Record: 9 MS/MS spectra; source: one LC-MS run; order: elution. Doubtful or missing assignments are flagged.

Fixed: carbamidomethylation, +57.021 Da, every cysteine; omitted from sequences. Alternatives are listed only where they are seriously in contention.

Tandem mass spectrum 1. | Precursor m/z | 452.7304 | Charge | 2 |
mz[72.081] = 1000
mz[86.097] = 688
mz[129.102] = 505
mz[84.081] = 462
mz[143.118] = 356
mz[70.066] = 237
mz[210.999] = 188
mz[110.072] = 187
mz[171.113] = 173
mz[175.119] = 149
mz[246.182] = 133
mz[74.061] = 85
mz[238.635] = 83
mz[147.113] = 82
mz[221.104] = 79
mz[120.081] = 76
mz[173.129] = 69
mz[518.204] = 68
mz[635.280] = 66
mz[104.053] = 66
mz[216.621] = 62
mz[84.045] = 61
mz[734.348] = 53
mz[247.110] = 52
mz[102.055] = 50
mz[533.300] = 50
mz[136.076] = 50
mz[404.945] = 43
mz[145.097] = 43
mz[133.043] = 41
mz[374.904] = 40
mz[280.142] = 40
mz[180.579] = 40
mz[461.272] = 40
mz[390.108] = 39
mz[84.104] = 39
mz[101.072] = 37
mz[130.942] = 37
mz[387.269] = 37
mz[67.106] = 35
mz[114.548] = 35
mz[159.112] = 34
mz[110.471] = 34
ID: unidentified

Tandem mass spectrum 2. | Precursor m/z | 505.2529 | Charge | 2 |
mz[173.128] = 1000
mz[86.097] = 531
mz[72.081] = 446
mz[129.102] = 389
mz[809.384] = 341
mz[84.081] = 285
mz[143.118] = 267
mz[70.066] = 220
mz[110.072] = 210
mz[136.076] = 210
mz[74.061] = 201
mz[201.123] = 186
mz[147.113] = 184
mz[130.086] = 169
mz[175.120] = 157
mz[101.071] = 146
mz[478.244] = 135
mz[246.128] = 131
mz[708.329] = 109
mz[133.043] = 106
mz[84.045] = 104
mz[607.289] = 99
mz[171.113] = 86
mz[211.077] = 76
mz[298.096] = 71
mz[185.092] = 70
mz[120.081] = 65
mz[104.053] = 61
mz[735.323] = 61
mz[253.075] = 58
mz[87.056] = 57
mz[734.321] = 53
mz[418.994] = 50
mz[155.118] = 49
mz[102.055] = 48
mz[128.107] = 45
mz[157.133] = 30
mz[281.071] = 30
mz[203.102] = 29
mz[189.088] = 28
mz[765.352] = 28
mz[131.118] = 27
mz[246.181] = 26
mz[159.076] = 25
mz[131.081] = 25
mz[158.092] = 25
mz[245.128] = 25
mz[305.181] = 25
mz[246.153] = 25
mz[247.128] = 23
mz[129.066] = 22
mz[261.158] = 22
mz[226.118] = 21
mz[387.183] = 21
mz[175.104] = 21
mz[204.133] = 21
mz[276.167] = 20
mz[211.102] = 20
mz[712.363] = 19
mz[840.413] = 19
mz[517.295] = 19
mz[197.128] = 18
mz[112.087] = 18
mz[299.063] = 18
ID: not identified

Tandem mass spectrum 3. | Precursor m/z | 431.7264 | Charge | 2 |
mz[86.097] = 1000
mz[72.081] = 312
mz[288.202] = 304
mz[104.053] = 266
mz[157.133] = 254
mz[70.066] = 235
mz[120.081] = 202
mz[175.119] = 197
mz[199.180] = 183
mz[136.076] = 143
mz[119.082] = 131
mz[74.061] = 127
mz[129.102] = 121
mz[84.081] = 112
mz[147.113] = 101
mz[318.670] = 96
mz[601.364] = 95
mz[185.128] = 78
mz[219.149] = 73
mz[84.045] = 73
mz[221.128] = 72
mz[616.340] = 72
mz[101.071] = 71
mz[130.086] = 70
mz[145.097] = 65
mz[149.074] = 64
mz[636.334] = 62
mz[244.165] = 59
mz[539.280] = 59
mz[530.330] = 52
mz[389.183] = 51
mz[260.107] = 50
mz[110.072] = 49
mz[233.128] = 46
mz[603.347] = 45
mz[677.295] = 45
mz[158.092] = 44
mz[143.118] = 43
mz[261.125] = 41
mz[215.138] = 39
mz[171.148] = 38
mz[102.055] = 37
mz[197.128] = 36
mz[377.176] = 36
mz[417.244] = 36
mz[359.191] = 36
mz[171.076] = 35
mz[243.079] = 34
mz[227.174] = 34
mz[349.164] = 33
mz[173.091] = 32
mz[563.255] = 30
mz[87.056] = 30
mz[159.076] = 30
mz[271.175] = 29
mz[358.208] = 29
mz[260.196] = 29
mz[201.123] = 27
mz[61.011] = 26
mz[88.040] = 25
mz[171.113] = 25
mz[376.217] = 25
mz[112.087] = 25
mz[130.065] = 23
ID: TCAIELR
Est. probability: 85%
Alternative assignments: none found
Fragment annotation:
- y1, 175.12
- y2, 288.20
- y3, 417.24
- y4, 530.33
- y5, 601.36
- y1-NH3, 158.09
- y2-NH3, 271.18
- a1, 74.06
- imm E-H2O, 84.05
- imm L/I, 86.10
- imm E, 102.06
- imm R-NH3, 112.09

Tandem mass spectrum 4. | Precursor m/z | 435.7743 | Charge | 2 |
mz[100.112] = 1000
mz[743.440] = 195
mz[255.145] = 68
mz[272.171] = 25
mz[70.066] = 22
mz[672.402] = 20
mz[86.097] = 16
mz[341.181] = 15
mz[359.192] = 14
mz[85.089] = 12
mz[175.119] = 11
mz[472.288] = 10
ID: unassigned

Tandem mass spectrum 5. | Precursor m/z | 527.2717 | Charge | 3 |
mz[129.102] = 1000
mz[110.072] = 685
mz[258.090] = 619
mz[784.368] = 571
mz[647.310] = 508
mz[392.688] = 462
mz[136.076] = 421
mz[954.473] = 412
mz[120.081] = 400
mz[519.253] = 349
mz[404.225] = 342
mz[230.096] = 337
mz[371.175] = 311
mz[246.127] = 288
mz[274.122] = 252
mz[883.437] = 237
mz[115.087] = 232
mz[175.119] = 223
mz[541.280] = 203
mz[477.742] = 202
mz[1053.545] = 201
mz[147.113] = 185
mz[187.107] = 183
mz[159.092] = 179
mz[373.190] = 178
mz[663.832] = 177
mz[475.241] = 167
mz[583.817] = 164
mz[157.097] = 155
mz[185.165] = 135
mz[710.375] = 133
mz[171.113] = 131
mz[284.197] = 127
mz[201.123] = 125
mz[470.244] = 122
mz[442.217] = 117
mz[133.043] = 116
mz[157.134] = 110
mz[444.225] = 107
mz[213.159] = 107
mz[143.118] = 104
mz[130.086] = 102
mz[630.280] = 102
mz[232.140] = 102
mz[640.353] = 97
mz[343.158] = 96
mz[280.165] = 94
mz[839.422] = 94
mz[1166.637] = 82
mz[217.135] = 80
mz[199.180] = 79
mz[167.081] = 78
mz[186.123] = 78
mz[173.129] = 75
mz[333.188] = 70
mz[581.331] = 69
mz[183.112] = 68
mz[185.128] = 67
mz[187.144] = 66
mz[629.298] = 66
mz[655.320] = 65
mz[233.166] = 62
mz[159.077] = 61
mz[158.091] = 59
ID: none found

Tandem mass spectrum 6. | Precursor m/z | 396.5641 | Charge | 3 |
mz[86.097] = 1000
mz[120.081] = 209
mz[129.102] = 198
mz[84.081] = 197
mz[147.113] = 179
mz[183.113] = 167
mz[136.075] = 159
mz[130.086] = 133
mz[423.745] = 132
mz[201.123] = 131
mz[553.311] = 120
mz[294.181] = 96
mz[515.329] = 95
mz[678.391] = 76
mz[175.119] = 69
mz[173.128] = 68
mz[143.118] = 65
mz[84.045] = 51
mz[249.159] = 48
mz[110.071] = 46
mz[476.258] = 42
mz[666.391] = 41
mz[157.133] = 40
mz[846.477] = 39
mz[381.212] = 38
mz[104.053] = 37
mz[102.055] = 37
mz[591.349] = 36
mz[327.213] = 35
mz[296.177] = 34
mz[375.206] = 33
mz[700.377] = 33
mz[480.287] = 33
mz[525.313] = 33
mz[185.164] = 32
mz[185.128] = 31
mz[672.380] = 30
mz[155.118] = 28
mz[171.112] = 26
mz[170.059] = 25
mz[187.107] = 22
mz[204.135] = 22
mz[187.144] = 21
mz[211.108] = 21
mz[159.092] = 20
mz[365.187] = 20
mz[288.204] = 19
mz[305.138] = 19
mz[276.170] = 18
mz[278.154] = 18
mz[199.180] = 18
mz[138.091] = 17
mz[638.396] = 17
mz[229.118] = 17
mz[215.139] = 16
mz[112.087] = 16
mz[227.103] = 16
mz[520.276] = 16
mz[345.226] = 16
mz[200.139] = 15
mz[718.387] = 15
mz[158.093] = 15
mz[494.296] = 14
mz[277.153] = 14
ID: EVIGIRPEFK
Est. probability: 90%
Alternative assignments: none found
Fragment annotation:
- y1, 147.11
- y2, 294.18
- y4, 520.28
- y7, 846.48
- y7(2+), 423.75
- y8(2+), 480.29
- b2, 229.12
- y1-H2O, 129.10
- y1-NH3, 130.09
- y2-H2O, 276.17
- y2-NH3, 277.15
- b2-H2O, 211.11
- b4-H2O, 381.21
- b5-H2O, 494.30
- a1, 102.06
- a2, 201.12
- internal IG-CO, 143.12
- internal IG, 171.11
- internal PE, 227.10
- internal GIR, 327.21
- imm E-H2O, 84.05
- imm K-NH3, 84.08
- imm L/I, 86.10
- imm R-NH3, 112.09
- imm F, 120.08

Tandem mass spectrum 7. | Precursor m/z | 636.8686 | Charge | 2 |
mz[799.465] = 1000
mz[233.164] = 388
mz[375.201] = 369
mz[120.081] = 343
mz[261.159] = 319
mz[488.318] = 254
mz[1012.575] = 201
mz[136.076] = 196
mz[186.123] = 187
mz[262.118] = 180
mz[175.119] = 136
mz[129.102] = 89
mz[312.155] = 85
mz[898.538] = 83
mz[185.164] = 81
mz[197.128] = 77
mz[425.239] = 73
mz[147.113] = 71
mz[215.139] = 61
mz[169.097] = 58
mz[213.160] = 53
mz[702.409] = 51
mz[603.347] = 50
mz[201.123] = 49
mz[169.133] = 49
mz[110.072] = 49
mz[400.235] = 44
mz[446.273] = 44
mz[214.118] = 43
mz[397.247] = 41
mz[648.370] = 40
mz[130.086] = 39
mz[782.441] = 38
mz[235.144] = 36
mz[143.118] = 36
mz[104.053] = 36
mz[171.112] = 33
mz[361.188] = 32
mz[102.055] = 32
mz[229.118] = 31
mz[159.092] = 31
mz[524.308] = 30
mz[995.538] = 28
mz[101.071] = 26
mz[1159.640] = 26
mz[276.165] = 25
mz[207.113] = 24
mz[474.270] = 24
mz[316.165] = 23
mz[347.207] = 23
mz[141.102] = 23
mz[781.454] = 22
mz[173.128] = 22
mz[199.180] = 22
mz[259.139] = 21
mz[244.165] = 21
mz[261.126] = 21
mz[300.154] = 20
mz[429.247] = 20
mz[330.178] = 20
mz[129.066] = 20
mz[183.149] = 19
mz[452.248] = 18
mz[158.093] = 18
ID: IFNVPVDIVTR
Est. probability: 99%
Alternative assignments: none found
Fragment annotation:
- y1, 175.12
- y2, 276.17
- y4, 488.32
- y5, 603.35
- y6, 702.41
- y7, 799.47
- y7(2+), 400.24
- y8, 898.54
- y9, 1012.58
- y10, 1159.64
- b2, 261.16
- b3, 375.20
- b4, 474.27
- y1-NH3, 158.09
- y2-NH3, 259.14
- y7-H2O, 781.45
- y7-NH3, 782.44
- y9-NH3, 995.54
- a2, 233.16
- a3, 347.21
- a4, 446.27
- internal VP-CO, 169.13
- internal VT-CO, 173.13
- internal IV-CO, 185.16
- internal NV-CO, 186.12
- internal VP, 197.13
- internal VT, 201.12
- internal IV, 213.16
- internal NV, 214.12
- internal DI, 229.12
- internal FN, 262.12
- internal PVD, 312.16
- internal FNV, 361.19
- internal PVDI, 425.24
- internal PVDIV, 524.31
- imm F, 120.08

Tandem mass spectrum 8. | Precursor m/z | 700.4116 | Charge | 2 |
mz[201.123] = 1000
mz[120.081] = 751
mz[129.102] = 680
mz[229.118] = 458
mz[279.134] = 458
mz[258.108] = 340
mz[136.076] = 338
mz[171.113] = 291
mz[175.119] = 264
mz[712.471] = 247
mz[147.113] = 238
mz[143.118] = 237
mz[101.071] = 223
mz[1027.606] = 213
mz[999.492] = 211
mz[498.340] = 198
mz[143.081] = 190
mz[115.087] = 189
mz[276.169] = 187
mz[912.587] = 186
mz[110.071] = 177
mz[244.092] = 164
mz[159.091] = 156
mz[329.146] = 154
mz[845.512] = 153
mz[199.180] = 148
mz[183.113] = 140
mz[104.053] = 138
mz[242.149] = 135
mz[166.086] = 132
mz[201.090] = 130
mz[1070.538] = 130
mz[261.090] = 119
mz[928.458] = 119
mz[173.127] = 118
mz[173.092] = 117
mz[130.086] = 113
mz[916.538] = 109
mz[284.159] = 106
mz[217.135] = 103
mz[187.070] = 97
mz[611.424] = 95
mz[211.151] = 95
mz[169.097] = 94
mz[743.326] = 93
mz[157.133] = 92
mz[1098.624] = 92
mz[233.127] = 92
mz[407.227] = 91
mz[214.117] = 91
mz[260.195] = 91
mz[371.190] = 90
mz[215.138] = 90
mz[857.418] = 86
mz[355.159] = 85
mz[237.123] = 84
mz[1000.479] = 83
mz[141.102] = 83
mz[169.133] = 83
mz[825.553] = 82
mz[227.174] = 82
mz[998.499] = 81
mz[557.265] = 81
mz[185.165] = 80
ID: not identified

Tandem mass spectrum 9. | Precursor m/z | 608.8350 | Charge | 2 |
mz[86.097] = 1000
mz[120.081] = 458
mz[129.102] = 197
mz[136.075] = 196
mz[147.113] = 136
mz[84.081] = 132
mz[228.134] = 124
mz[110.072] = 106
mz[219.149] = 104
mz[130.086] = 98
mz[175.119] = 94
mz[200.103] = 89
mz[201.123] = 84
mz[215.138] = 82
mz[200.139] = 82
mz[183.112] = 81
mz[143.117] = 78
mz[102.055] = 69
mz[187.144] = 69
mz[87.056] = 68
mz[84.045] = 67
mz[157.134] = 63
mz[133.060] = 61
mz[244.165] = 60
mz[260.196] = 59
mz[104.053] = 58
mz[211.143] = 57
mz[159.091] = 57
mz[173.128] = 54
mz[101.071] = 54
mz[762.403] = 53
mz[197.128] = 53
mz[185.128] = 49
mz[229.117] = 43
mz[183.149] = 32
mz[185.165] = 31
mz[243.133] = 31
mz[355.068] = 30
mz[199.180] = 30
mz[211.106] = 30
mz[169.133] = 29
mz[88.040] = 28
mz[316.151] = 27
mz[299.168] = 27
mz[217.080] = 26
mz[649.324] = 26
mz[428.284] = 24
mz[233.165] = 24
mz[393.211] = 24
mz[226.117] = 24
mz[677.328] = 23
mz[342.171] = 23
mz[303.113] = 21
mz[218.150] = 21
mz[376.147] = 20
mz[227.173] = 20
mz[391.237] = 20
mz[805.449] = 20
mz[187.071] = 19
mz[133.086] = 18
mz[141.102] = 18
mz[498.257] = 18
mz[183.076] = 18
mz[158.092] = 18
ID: LNNLLEEMLK
Est. probability: 90%
Alternative assignments: none found
Fragment annotation:
- y1, 147.11
- y2, 260.20
- y3, 391.24
- y5, 649.32
- y6, 762.40
- b2, 228.13
- b3, 342.17
- y1-H2O, 129.10
- y1-NH3, 130.09
- b2-NH3, 211.11
- a2, 200.14
- imm E-H2O, 84.05
- imm K-NH3, 84.08
- imm L/I, 86.10
- imm N, 87.06
- imm E, 102.06
- imm M, 104.05

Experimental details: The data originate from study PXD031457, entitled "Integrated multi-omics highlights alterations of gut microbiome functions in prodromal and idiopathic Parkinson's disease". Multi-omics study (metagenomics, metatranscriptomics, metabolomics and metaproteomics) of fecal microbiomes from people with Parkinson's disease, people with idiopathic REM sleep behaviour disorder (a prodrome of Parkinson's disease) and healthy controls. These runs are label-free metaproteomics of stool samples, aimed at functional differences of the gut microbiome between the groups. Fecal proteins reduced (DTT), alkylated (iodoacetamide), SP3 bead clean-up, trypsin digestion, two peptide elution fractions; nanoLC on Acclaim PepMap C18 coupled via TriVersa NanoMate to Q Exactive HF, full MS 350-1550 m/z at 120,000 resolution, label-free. Sample details: organism: human gut metagenome; material: feces. enzyme=trypsin. Spectra were acquired on Q Exactive HF.